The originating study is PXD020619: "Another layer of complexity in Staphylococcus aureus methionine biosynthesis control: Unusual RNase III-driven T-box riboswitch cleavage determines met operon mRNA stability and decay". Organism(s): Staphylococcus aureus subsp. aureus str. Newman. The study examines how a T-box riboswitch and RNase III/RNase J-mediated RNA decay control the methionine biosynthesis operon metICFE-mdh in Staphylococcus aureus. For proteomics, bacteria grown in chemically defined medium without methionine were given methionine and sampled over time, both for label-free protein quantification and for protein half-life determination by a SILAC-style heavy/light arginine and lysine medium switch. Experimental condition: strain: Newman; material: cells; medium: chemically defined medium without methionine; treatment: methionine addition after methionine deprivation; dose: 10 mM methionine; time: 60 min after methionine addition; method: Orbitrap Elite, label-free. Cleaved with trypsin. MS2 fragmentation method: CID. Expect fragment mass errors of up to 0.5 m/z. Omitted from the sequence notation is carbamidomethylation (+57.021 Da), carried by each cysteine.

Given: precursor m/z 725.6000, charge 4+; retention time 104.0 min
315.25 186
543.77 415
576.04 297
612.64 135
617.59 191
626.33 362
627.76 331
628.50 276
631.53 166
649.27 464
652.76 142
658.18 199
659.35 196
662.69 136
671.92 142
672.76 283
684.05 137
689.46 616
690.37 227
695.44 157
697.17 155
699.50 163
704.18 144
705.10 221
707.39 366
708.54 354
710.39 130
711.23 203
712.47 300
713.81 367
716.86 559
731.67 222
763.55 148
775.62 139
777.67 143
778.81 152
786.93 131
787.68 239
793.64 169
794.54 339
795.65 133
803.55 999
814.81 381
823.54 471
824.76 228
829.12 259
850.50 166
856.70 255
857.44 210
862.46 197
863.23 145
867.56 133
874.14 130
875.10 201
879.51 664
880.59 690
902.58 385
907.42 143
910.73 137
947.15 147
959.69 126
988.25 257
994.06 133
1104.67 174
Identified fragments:
* 315.25 = y3 +APK
* 707.39 = y6 +QYT
* 794.54 = y7 +S
* 907.42 = y8 +L
* 793.64 = y14²⁺
* 902.58 = y16²⁺ +AF
* 959.69 = y17²⁺ +N
* 731.67 = b13²⁺
* 823.54 = b15²⁺ +PS
* 795.65 = y7 M+1
Possible sequences: {"QPTPDKAEDNAFFPSPYSLSQYTAPK": "probable, 90%"}
Mods: none
Elemental formula: C132H191N31O43
Theoretical neutral mass: 2898.3712 Da
Precursor mass error: -0.1 ppm
Protein's organism: Staphylococcus aureus
Precursor neutral mass: 2898.371 Da
Residues the ladder does not order: Q1-D9, A11-F12, P14-S15, P16-S18, Q21-T23, A24-K26